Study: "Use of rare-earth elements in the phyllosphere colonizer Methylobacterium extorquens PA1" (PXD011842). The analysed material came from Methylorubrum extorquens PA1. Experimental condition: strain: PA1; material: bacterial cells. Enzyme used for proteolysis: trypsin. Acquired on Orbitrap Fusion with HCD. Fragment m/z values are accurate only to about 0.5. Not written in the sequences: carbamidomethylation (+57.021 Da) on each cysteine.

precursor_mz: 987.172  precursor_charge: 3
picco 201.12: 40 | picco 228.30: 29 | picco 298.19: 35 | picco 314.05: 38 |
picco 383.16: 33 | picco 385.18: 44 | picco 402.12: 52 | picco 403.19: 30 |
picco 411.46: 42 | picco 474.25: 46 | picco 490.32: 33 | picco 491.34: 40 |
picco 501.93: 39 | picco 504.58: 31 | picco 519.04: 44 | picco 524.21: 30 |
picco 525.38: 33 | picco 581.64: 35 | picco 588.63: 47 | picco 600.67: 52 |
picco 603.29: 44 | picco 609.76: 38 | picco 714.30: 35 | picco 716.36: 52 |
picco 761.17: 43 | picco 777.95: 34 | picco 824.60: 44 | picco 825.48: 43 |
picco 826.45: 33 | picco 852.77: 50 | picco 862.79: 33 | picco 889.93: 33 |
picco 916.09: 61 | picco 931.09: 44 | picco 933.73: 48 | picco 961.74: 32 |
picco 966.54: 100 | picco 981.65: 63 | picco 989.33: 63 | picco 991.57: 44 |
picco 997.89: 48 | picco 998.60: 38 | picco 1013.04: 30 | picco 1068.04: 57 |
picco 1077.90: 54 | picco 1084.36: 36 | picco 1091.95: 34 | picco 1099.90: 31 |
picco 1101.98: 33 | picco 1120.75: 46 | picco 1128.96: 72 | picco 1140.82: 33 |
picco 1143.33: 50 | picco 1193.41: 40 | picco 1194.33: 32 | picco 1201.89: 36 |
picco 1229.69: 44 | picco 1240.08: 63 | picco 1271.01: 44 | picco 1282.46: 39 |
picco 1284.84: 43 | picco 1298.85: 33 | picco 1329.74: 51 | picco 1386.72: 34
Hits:
  IGPFCHIGPDVVLGDGCELVSHVVVAGR | highly likely, 90%
Elemental formula: C130H207N37O38S2 | Bonds covered: 6 of 27 | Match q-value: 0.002 | Protein match: Acyl-[acyl-carrier-protein]--UDP-N-acetylglucosamine O-acyltransferase (lpxA, A0A2N9AIM4) | Location: 23-50 | Taxon: Methylorubrum extorquens
Peaks accounted for: 402.12: y4 | 490.32: b9²⁺ | 519.04: y15³⁺ or y10²⁺ | 777.95: y15²⁺ | 824.60: y8 | 933.73: y18²⁺ | 1068.04: y21²⁺ | 1193.41: y23²⁺ or b11